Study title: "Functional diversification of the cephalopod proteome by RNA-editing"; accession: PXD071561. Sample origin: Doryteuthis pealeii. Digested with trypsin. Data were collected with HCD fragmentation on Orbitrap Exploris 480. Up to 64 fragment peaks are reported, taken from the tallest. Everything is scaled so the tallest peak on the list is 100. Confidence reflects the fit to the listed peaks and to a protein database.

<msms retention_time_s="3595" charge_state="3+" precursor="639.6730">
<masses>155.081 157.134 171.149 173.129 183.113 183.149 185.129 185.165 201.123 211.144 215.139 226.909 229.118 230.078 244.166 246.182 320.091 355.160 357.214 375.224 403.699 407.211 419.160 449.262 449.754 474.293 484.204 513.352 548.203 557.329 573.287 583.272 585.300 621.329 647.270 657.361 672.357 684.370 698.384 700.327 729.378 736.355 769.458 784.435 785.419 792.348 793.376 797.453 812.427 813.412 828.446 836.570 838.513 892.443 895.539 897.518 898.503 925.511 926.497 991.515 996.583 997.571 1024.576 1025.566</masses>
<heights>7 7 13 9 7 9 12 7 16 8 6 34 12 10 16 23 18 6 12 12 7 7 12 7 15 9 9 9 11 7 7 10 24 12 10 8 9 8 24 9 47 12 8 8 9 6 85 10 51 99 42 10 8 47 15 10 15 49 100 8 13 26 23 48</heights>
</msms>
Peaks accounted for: y2 = 246.182 | y3 = 375.224 | y4 = 474.293 | y5 = 621.329 | y6 = 736.355 | y7 = 793.376 | y8 = 892.443 | y9 = 991.515 | b2 = 229.118 | b6 = 684.370 | b7 = 813.412 | b7^2 = 407.211 | b8 = 926.497 | b9 = 1025.566 | y3-H2O = 357.214 | y5-CH4SO = 557.329 | y6-CH4SO = 672.357 | y7-CH4SO = 729.378 | y8-CH4SO = 828.446 | a2 = 201.123 | a7 = 785.419 | a8 = 898.503 | a9 = 997.571 | internal-GDM(+15.99) = 320.091 | internal-VGDM(+15.99) = 419.160
What it could be:
#1 LN(+0.98)VRAEELVVGDM(+15.99)VEVK (confidence 98%)
PTMs: deamidation on N2 and oxidation on M13 | Theoretical neutral mass: 1915.9925 Da | Explained intensity: 57% | Bonds covered: 11 of 16 | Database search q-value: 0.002 | Source protein: Sodium/potassium-transporting ATPase subunit alpha (A4LAB2) | Position in protein: 183-199 | Measured neutral mass: 1915.997 Da